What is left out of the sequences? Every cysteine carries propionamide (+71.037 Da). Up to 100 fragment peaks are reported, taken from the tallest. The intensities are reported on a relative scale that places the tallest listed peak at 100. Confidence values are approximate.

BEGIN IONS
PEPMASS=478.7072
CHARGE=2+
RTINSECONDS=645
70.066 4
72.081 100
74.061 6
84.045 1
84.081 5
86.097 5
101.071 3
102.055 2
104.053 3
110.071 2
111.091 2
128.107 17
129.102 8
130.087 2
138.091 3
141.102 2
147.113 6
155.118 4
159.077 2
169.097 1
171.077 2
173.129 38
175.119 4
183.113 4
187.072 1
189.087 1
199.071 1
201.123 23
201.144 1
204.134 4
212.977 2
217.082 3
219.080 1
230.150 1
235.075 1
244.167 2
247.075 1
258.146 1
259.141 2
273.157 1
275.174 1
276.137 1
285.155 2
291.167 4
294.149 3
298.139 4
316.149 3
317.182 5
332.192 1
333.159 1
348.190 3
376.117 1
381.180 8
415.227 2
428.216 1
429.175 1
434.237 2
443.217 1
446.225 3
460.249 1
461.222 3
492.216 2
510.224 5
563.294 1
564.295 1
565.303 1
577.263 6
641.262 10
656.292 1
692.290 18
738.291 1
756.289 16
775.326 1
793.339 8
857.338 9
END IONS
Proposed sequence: VTDMESM(+15.99)K
Match confidence: confident, 99%
PTMs: oxidation on M7 | Elemental formula: C37H65N9O16S2 | Calculated mass: 955.3991 Da | Share of listed intensity explained: 77% | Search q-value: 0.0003 | Source protein: Phospholipase B-like 1 (PLBD1, Q9GL30) | Protein positions: 441-448 | Organism: Bos taurus | Observed mass: 955.400 Da
Peak annotations:
m/z 72.08: Imm-V
m/z 74.06: Imm-T
m/z 84.05: Imm-E-H2O
m/z 84.08: Imm-K-NH3
m/z 102.06: Imm-E
m/z 104.05: Imm-M
m/z 129.10: y1-H2O
m/z 130.09: y1-NH3
m/z 147.11: y1
m/z 173.13: a2
m/z 183.11: b2-H2O
m/z 189.09: internal TD-CO
m/z 199.07: internal TD-H2O
m/z 201.12: b2
m/z 217.08: internal TD
m/z 219.08: internal DM-CO
m/z 230.15: y2-CH4SO
m/z 235.08: internal SM(+15.99)
m/z 247.08: internal DM
m/z 276.14: y2-H2O
m/z 294.15: y2
m/z 298.14: b3-H2O
m/z 316.15: b3
m/z 317.18: y3-CH4SO
m/z 376.12: internal DME
m/z 381.18: y3
m/z 429.18: y7++
m/z 446.23: y4-CH4SO
m/z 492.22: y4-H2O
m/z 510.22: y4
m/z 577.26: y5-CH4SO
m/z 641.26: y5
m/z 692.29: y6-CH4SO
m/z 756.29: y6
m/z 793.34: y7-CH4SO
m/z 857.34: y7

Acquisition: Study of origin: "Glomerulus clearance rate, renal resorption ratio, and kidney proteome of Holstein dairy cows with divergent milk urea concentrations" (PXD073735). The sample originates from Bos taurus. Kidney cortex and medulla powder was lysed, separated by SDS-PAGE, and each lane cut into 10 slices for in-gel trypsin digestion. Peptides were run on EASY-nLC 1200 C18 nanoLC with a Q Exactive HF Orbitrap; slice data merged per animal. Sample conditions: strain: German Holstein; material: kidney cortex and medulla; medium: total mixed ration, 15% crude protein. Enzymatic digestion was performed using trypsin. Spectrometer: Q Exactive HF.